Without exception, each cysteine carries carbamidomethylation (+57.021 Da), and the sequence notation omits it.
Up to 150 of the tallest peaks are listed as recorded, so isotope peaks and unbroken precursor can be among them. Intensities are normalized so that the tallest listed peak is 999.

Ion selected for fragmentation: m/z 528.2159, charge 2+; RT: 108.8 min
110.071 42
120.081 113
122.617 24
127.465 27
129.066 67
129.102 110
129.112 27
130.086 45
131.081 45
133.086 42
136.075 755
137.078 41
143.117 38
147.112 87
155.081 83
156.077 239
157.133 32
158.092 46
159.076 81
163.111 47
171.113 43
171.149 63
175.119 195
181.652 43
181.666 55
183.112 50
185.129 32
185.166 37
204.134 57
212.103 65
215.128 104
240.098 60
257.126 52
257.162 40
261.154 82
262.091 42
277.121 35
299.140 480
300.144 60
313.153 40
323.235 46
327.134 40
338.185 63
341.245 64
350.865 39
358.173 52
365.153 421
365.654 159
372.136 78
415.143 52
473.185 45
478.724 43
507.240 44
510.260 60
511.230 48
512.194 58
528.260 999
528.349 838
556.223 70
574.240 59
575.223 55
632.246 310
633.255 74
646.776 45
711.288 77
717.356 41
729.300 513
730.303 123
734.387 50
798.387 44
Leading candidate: YYPGGCTTH (firm, 99%)
Formula: C46H62N12O15S
Error: -0.6 ppm
Matched intensity: 46%
Bonds covered: 6 of 8
Protein match: Fructose-1,6-bisphosphatase class 2 (glpX, P9WN21)
Residues: 312-320
Measured neutral mass: 1054.417 Da
Order taken from the database: G5-C6
Annotated peaks:
156.077,y1
257.126,y2
358.173,y3
575.223,y5
632.246,y6
729.300,y7
365.153,y7++
327.134,b2
711.288,y7-H2O
299.140,a2
155.081,int(PG)
212.103,int(PGG)
372.136,int(PGGC)
473.185,int(PGGCT)
110.071,immonium H
136.075,immonium Y
137.078,immonium Y 13C
300.144,a2 13C
365.654,y7++ 13C
633.255,y6 13C
730.303,y7 13C

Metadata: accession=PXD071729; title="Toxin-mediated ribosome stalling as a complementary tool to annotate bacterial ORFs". The sample derives from Mycobacterium tuberculosis H37Rv. Protease: trypsin. MS used: Orbitrap Eclipse.